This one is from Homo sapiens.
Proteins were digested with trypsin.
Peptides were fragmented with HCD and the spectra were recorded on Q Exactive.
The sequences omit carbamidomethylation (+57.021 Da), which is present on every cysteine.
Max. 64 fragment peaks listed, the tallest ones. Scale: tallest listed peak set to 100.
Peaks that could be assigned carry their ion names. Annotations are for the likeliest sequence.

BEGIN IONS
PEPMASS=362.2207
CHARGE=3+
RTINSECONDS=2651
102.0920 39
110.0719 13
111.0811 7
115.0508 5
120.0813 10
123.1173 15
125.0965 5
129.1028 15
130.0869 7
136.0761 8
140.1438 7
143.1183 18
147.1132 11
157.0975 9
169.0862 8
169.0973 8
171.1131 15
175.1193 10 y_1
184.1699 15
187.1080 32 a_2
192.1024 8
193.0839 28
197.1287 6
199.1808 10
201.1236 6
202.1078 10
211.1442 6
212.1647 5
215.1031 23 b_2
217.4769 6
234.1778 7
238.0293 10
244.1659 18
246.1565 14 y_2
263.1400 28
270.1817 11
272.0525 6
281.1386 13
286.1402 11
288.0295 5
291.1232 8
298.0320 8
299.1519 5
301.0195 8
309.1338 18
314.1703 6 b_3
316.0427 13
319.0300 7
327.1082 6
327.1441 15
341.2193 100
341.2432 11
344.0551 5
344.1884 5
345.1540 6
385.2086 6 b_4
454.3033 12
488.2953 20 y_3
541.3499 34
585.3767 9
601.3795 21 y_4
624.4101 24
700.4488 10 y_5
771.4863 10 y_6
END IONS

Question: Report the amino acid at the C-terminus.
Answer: The residue is arginine (R).

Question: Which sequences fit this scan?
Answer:
#1 VDVAVLK[GG]AR [very strong, 99%]
Likely co-fragmented peptide: VGIIPPK [z=2] - y_1 147.11, b_2 157.10, y_2 244.17, b_3 270.18, y_3 341.22, y_4 454.30, y_6 624.41